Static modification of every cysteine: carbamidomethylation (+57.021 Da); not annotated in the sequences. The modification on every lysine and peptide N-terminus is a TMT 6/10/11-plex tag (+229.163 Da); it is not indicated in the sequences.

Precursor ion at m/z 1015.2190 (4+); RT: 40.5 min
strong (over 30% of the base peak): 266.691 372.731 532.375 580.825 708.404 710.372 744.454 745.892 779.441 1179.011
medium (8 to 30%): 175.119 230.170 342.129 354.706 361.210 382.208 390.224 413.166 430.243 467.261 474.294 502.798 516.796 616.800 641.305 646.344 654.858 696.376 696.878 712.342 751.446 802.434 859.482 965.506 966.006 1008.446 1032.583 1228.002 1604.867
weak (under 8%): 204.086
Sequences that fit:
1. MLPHAPGVQMQAIPEDAVQEDS(+79.97)GDEEDDPDKR (almost certain)
Molecular formula: C161[13C]8H268N43[15N]2O64PS2 | Theoretical neutral mass: 4056.8488 Da | Precursor mass error: -0.5 ppm | Share of listed intensity explained: 90% | Protein match: Histone deacetylase 1 (hdac1, A0A2R8QIW0) | Species: Danio rerio | Neutral mass: 4056.847 Da | Order not fixed by the main ion series: P3-H4, P6-G7, P14-D24, E25-D27, P29-D30
What each peak is:
- 175.119: y1
- 230.170: tag ion
- 266.691: y2^2
- 342.129: int PED
- 354.706: b4^2
- 361.210: b1
- 372.731: y4^2
- 382.208: int PGVQ
- 390.224: b5^2
- 413.166: int PEDA
- 430.243: y5^2
- 467.261: b7^2
- 474.294: b2
- 516.796: b8^2
- 532.375: y2
- 580.825: b9^2
- 616.800: y8^2
- 641.305: int PGVQMQ
- 646.344: b10^2
- 708.404: b4
- 710.372: b11^2
- 744.454: y4
- 745.892: b12^2
- 751.446: a5
- 779.441: b5
- 802.434: b13^2
- 859.482: y5
- 1008.446: y16-H3PO4^2
- 1032.583: b8
- 1179.011: y19-H3PO4^2
- 1228.002: y19^2

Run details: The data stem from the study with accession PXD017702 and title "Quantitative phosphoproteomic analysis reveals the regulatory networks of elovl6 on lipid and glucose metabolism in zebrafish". The specimen is from Danio rerio. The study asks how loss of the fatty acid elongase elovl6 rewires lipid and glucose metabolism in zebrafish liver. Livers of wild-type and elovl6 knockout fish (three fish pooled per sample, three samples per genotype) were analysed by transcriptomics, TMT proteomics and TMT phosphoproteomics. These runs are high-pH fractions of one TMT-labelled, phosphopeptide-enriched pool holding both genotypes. Sample details: material: liver; extract: IMAC phosphopeptide enrichment; tmt mix: wild type and elovl6 knockout livers. enzyme=trypsin. The instrument was Q Exactive Plus, and the fragmentation method was HCD.